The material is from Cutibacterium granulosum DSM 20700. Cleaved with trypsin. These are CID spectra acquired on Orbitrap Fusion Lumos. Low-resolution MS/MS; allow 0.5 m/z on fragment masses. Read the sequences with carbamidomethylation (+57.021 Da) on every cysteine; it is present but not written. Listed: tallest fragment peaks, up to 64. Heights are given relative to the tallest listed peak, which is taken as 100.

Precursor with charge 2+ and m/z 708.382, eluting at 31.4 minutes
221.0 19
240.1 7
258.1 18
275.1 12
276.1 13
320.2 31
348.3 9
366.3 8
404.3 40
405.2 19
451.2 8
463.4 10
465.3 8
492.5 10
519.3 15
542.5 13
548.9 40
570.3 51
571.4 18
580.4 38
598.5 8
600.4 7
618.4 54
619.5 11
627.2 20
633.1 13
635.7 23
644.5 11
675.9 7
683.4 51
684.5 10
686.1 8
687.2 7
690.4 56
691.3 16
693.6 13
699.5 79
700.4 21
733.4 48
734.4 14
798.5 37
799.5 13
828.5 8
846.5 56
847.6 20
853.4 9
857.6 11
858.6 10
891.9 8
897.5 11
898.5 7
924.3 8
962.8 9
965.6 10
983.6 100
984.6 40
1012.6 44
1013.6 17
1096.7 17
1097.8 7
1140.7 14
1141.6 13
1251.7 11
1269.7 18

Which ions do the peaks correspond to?
b2 at 221.0, y2-H2O at 258.1, y2 at 276.1, b3 at 320.2, y3 at 404.3, y8^2 at 492.5, y4 at 519.3, y9^2 at 548.9, b5 at 570.3, b5 13C at 571.4, y10^2 at 598.5, y5-H2O at 600.4, y5 at 618.4, y5 13C at 619.5, y11^2 at 627.2, b6 at 683.4, b6 13C at 684.5, precursor-H2O^2 at 699.5, y6 at 733.4, y6 13C at 734.4, b7 at 798.5, b7 13C at 799.5, y7-H2O at 828.5, y7 at 846.5, y7 13C at 847.6, b8 at 897.5, b8 13C at 898.5, y8 at 983.6, y8 13C at 984.6, b9 at 1012.6, b9 13C at 1013.6, y9 at 1096.7, y9 13C at 1097.8, b10 at 1140.7, b11-H2O at 1251.7, b11 at 1269.7

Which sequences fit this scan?
#1 YGVIHLDVDKEK [0.99]